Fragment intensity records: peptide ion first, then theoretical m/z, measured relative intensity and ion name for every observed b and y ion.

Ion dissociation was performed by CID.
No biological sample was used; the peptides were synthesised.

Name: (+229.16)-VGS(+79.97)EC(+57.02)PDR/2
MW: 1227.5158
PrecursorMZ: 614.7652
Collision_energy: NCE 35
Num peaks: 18
175.119 20 y(1)
274.118 9 y(4) 2+
290.146 3 y(2)
329.239 22 b(1)
338.640 13 y(5) 2+
386.260 14 b(2)
387.199 87 y(3)
422.139 12 y(6) 2+
450.650 9 y(7) 2+
547.229 100 y(4)
553.258 38 b(3)
676.272 83 y(5)
682.301 18 b(4)
842.332 59 b(5)
843.270 40 y(6)
900.292 7 y(7)
939.384 4 b(6)
1054.411 72 b(7)

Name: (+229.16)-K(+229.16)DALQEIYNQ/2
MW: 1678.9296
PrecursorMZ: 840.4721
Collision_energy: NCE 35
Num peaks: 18
261.119 2 y(2)
424.183 3 y(3)
507.821 12 b(5) 2+
537.267 1 y(4)
572.342 42 b(6) 2+
587.428 3 b(1)
628.884 68 b(7) 2+
702.455 21 b(2)
710.416 51 b(8) 2+
767.438 100 b(9) 2+
773.492 3 b(3)
886.576 6 b(4)
978.489 2 y(8)
1014.635 9 b(5)
1143.677 11 b(6)
1256.761 16 b(7)
1419.825 8 b(8)
1533.868 1 b(9)

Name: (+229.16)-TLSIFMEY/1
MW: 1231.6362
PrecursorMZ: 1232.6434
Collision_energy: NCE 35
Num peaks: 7
442.164 1 y(3)
444.302 2 b(2)
531.334 8 b(3)
644.418 10 b(4)
791.486 20 b(5)
922.527 17 b(6)
1051.570 100 b(7)

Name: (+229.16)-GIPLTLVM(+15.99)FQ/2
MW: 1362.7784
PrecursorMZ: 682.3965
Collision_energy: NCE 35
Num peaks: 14
294.145 39 y(2)
400.276 4 b(2)
441.180 59 y(3)
497.328 1 b(3)
540.249 24 y(4)
610.413 31 b(4)
653.333 22 y(5)
711.460 19 b(5)
754.380 18 y(6)
824.544 38 b(6)
923.613 100 b(7)
964.517 4 y(8)
1070.648 89 b(8)
1217.717 36 b(9)